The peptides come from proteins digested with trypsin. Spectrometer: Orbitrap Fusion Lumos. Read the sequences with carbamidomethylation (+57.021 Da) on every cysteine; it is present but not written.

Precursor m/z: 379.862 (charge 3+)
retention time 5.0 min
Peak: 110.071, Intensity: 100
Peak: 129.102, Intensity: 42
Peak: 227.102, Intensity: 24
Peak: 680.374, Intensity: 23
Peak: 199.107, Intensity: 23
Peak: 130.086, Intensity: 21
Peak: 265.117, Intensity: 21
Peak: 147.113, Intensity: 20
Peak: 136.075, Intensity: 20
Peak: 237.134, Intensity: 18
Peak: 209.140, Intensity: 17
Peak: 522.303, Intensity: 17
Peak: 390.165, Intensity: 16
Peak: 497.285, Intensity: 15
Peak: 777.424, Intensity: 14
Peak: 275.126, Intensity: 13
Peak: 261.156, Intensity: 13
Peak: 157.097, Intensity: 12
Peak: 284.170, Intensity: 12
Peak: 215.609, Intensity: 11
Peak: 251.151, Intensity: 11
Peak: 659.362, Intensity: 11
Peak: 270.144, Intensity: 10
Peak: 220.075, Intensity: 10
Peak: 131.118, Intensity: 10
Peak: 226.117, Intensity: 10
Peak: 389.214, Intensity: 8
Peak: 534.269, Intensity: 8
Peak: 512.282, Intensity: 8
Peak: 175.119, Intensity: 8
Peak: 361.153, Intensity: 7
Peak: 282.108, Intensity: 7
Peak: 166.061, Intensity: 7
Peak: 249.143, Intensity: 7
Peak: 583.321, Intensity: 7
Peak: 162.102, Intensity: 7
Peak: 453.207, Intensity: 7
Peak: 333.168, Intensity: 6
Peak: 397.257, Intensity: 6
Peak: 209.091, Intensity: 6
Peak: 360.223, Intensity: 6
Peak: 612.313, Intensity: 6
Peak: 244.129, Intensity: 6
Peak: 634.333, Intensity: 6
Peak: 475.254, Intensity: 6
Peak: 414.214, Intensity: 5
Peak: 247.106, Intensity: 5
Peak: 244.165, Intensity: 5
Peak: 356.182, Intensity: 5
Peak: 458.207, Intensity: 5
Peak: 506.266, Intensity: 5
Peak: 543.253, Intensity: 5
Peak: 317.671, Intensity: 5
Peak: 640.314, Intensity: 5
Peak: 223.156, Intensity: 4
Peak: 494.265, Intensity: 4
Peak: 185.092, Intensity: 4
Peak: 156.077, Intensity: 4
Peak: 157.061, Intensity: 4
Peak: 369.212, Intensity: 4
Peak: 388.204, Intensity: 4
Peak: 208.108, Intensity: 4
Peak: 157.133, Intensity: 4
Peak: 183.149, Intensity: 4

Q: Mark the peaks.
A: 147.113 y1 +K | 284.170 y2 +H | 397.257 y3 +L | 512.282 y4 +D | 583.321 y5 +A | 680.374 y6 +P | 777.424 y7 +P | 389.214 y7 2+ | 361.153 b3 +LCS | 458.207 b4 +P | 129.102 y1-H2O | 130.086 y1-NH3 | 494.265 y4-H2O | 534.269 internal PADLH | 110.071 imm(H)

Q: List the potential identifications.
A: LCSPPADLHK [99%]